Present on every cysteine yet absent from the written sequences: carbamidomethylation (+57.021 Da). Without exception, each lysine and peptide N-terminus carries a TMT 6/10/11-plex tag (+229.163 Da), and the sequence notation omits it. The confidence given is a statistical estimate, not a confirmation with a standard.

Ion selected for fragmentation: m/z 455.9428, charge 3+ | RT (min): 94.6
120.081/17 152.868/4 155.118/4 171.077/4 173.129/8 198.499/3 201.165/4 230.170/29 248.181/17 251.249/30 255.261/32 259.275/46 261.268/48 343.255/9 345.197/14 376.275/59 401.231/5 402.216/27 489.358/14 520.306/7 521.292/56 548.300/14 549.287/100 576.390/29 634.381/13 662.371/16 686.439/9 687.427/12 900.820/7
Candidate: N(+0.98)GFIQSLK
Conf.: 0.99
Also possible: nothing close
Mods: deamidation on N1
Chemical formula: C57[13C]8H106N12[15N]2O17
Theoretical neutral mass: 1364.8069 Da
Mass error: -0.3 ppm
Intensity explained: 60%
Measured neutral mass: 1364.807 Da
Order not fixed by the main ion series: none
Fragment ions: 549.287: b3 | 376.275: y1 | 521.292: a3 | 230.170: intact tag | 576.390: y3 | 402.216: b2 | 120.081: imm F | 662.371: b4 | 489.358: y2 | 345.197: b1 | 687.427: y4-NH3 | 686.439: y4-H2O

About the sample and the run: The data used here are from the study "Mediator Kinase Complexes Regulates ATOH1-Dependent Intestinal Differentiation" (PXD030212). The material is from Mus musculus. Organoids lysed in NTEN buffer with protease/phosphatase inhibitors; immunoprecipitation with MED1, MED12, ARID1A or IgG on Protein A/G Dynabeads; TMT isobaric labelling; MS2 acquisition on Orbitrap Exploris 480. The sample: material: small intestinal organoids. Proteins were proteolysed with trypsin. Spectra from Orbitrap Exploris 480.